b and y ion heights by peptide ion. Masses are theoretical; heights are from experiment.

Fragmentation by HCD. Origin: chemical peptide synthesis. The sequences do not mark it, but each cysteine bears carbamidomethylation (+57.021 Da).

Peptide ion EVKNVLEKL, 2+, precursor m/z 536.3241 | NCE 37
132.102|19(y1) 229.118|8(b2) 260.197|100(y2) 342.208|21(b6++) 357.213|7(b3)
389.239|29(y3) 422.269|17(y7++) 470.777|22(b8++) 471.256|28(b4) 471.803|3(y8++)
502.324|25(y4) 570.325|21(b5) 601.392|16(y5) 683.409|9(b6) 715.435|26(y6)
812.451|7(b7) 843.530|31(y7) 940.546|3(b8)

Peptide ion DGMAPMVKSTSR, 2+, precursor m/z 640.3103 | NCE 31
173.056|2(b2) 175.119|3(y1) 262.151|1(y2) 304.096|57(b3) 363.199|2(y3)
375.133|12(b4) 404.721|4(y7++) 450.231|14(y4) 453.247|100(y8++) 472.186|2(b5)
488.766|33(y9++) 554.286|5(y10++) 578.326|20(y5) 582.797|16(y11++) 603.227|1(b6)
677.394|16(y6) 702.295|2(b7) 808.435|10(y7) 905.487|100(y8) 976.524|14(y9)

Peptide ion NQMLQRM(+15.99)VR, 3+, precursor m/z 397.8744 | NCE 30
175.119|18(y1) 243.109|12(b2) 274.187|4(y2) 289.166|11(y4++) 353.195|45(y5++)
386.200|10(b6++) 409.737|100(y6++) 421.223|3(y3) 475.257|54(y7++) 539.286|12(y8++)

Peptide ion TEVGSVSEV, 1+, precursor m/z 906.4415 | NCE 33
231.098|100(b2) 247.129|5(y2) 330.166|28(b3) 334.161|15(y3) 387.187|15(b4)
433.229|3(y4) 474.219|18(b5) 573.288|5(b6) 577.283|1(y6) 660.320|2(b7)
676.351|4(y7)

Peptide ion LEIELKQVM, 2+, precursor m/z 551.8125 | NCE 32
150.058|32(y1) 243.134|100(b2) 249.127|8(y2) 356.218|19(b3) 377.185|5(y3)
427.753|1(b7++) 430.749|1(y7++) 485.261|12(b4) 505.280|17(y4) 598.345|15(b5)
618.364|20(y5) 726.440|6(b6) 747.407|18(y6) 854.498|21(b7) 860.491|21(y7)
953.567|6(b8) 989.534|5(y8)

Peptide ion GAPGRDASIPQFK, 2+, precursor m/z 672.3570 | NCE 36
129.066|3(b2) 147.113|27(y1) 226.119|56(b3) 294.181|59(y2) 356.672|2(b8++)
413.214|2(b9++) 422.240|5(y3) 439.241|5(b5) 461.741|6(b10++) 519.293|59(y4)
554.268|8(b6) 608.328|9(y11++) 625.305|4(b7) 712.337|40(b8) 825.421|100(b9)
922.474|8(b10) 1050.533|42(b11) 1118.595|2(y10) 1197.601|5(b12) 1215.648|5(y11)

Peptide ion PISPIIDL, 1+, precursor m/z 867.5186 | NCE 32
211.144|65(b2) 247.129|9(y2) 298.176|100(b3) 360.213|15(y3) 395.229|14(b4)
508.313|44(b5) 570.350|52(y5) 621.397|17(b6) 657.382|14(y6) 736.424|11(b7)

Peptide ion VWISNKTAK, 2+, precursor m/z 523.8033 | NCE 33
147.113|52(y1) 218.150|6(y2) 286.155|49(b2) 319.198|8(y3) 381.229|4(y7++)
399.239|3(b3) 447.293|5(y4) 474.269|19(y8++) 561.336|7(y5) 648.367|62(y6)
761.452|100(y7) 829.457|3(b7) 947.531|14(y8)

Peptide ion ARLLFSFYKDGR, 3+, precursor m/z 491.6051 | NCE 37
175.119|10(y1) 228.146|9(b2) 232.140|100(y2) 238.135|5(y4++) 319.666|9(y5++)
341.230|12(b3) 344.711|3(b6++) 347.167|53(y3) 393.201|4(y6++) 436.717|3(y7++)
454.314|41(b4) 475.262|65(y4) 510.251|2(y8++) 601.382|28(b5) 638.326|57(y5)
688.414|44(b6) 785.394|13(y6) 835.482|19(b7) 872.426|10(y7) 998.546|3(b8)
1019.495|2(y8)

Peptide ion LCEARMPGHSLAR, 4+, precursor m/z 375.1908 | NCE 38
175.119|62(y1) 246.156|17(y2) 274.122|2(b2) 290.153|1(y8+++) 292.169|14(y5++)
320.680|3(y6++) 359.240|24(y3) 381.175|1(b6++) 446.272|100(y4) 512.777|3(y9++)
548.296|19(y10++) 583.331|14(y5) 612.817|8(y11++) 640.353|14(y6) 737.405|20(y7)
868.446|4(y8)

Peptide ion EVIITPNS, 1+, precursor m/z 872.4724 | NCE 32
220.093|11(y2) 229.118|49(b2) 317.146|100(y3) 342.202|60(b3) 418.193|39(y4)
455.286|18(b4) 556.334|8(b5)

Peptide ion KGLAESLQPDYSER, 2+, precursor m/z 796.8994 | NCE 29
175.119|18(y1) 186.124|6(b2) 299.208|15(b3) 370.245|21(b4) 391.194|6(y3)
499.287|21(b5) 554.257|47(y4) 586.320|9(b6) 669.284|3(y5) 699.404|18(b7)
766.337|100(y6) 827.462|35(b8) 894.395|35(y7) 1007.479|21(y8) 1039.542|15(b10)
1094.511|47(y9) 1223.554|32(y10) 1294.591|29(y11) 1407.675|6(y12) 1464.697|21(y13)

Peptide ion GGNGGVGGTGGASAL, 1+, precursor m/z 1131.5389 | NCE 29
203.139|3(y2) 229.093|5(b3) 286.115|3(b4) 290.171|6(y3) 343.136|8(b5)
361.208|4(y4) 418.230|5(y5) 442.204|14(b6) 475.251|13(y6) 499.226|6(b7)
556.247|6(b8) 576.299|25(y7) 633.320|30(y8) 657.295|21(b9) 690.342|100(y9)
714.317|13(b10) 771.338|12(b11) 842.375|31(b12) 846.432|14(y11) 903.453|22(y12)
929.407|22(b13) 1000.444|28(b14) 1017.496|9(y13)

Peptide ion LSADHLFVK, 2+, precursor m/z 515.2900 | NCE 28
147.113|29(y1) 201.123|23(b2) 246.181|10(y2) 322.200|4(y5++) 379.713|6(y6++)
387.187|5(b4) 393.250|12(y3) 415.232|33(y7++) 458.748|100(y8++) 524.246|12(b5)
637.330|12(b6) 643.393|19(y5) 758.420|21(y6) 784.399|20(b7) 829.457|55(y7)
883.467|21(b8) 916.489|69(y8)